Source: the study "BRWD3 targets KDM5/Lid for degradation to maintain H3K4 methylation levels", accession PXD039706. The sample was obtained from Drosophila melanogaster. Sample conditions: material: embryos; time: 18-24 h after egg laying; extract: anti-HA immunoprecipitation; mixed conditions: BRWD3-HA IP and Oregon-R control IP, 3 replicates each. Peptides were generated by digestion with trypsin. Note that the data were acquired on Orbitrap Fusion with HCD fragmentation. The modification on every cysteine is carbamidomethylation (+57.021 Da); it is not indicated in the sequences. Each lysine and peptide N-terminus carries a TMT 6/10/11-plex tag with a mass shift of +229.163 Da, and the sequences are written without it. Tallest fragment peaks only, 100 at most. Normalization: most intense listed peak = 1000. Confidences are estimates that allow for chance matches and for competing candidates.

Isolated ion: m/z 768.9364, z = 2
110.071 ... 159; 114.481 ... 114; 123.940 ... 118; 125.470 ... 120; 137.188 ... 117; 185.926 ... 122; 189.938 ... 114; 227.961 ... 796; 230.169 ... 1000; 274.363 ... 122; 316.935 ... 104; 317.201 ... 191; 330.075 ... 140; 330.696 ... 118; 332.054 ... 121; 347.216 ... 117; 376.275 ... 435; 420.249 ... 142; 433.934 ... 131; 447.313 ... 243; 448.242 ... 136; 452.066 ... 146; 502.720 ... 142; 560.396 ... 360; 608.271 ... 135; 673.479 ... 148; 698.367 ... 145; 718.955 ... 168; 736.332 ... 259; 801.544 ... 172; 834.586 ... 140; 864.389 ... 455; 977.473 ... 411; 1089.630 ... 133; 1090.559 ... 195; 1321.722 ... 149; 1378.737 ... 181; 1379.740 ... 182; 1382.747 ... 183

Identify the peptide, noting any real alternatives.
SMCQQLLAK
How sure: confident, 99%

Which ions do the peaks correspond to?
y(1) at 376.28, y(2) at 447.31, y(3) at 560.40, y(4) at 673.48, y(5) at 801.54, y(7) at 1089.63, b(1) at 317.20, b(2) at 448.24, b(3) at 608.27, b(4) at 736.33, b(5) at 864.39, b(6) at 977.47, b(7) at 1090.56, a(2) at 420.25, cleaved tag at 230.17

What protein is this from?
G protein-coupled receptor kinase 2 (Gprk2, P32866), residues 542 to 550.